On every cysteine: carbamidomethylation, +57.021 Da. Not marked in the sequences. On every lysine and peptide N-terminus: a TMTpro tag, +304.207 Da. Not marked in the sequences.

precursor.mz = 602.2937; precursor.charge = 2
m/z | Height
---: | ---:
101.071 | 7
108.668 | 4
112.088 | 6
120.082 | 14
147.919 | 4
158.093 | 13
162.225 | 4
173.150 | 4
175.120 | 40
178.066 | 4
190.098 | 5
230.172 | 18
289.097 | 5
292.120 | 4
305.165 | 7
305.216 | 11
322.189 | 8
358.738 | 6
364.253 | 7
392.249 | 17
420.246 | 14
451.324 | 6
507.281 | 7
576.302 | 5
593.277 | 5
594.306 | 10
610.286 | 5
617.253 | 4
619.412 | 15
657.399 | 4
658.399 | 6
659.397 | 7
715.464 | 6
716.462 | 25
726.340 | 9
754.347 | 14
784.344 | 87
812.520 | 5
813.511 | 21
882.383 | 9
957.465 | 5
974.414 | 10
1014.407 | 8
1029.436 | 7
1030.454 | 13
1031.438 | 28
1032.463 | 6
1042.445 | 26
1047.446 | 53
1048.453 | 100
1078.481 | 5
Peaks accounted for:
175.120 y1 +R
322.189 y2 +F
610.286 y4 +CQ
784.344 y6 +SS
420.246 b1 +D
507.281 b2 +S
594.306 b3 +S
754.347 b4 +C
882.383 b5 +Q
158.093 y1-NH3
305.165 y2-NH3
576.302 b3-H2O
392.249 a1
726.340 a4
593.277 parent-H2O++
101.071 immonium Q
112.088 immonium R-NH3
120.082 immonium F
305.216 cleaved tag
Peptide matches:
1. DSSCQFR (confidence 0.98)
PTMs: only the fixed ones; Chemical formula: C43[13C]7H79N13[15N]2O17S; Calculated monoisotopic mass: 1202.5675 Da; Error: +4.5 ppm; Bond coverage: 6 of 6; Species: Mus musculus; Residues whose order the peaks leave open: none

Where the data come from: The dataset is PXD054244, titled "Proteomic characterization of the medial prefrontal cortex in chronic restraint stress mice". In terms of species, the sample is from Mus musculus. Experimental condition: material: medial prefrontal cortex. Proteolytic enzyme: trypsin. Instrument of acquisition: Orbitrap Fusion Lumos.